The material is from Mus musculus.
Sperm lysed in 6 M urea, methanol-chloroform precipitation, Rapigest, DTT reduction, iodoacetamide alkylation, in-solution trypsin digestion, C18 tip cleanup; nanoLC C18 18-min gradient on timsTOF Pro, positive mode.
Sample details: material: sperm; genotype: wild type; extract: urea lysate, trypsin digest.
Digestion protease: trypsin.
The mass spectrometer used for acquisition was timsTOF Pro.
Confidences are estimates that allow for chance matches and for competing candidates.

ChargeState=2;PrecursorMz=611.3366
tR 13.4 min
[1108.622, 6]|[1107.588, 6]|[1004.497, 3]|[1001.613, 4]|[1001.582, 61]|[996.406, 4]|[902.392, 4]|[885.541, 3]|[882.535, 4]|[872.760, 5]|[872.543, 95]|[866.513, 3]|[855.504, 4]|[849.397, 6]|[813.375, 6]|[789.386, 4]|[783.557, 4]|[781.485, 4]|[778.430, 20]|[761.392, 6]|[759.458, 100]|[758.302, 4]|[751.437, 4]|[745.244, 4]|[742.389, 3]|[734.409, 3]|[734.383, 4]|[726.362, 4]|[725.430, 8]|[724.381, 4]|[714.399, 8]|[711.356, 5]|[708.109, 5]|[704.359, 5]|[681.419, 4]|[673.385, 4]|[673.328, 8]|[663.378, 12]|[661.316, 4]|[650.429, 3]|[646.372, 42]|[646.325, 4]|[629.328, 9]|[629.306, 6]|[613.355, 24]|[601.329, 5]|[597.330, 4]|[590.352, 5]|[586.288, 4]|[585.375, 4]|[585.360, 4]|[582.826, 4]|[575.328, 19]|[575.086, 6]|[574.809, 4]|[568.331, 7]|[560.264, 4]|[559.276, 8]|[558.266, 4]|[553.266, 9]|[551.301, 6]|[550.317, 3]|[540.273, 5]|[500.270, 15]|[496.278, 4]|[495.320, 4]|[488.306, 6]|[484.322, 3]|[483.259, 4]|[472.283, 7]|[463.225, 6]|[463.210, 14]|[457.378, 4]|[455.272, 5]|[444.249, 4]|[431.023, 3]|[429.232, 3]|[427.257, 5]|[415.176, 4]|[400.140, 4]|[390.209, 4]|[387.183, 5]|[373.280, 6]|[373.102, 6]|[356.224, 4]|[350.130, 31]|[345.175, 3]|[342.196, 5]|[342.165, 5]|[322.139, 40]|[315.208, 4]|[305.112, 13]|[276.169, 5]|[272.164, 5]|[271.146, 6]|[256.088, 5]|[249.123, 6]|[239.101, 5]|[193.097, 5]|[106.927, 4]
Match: (cam)-YEIIASDLLK, probability 80%
Neutral mass: 1220.659 Da
Explained peaks: 373.280 [y3+], 488.306 [y4+], 646.372 [y6+], 759.458 [y7+], 872.543 [y8+], 1001.582 [y9+], 350.130 [b2+], 463.225 [b3+], 849.397 [b7+], 855.504 [y8-NH3+], 629.328 [b5-H2O+], 193.097 [a1+], 322.139 [a2+], 427.257 [internal EIIA], 429.232 [internal SDLL]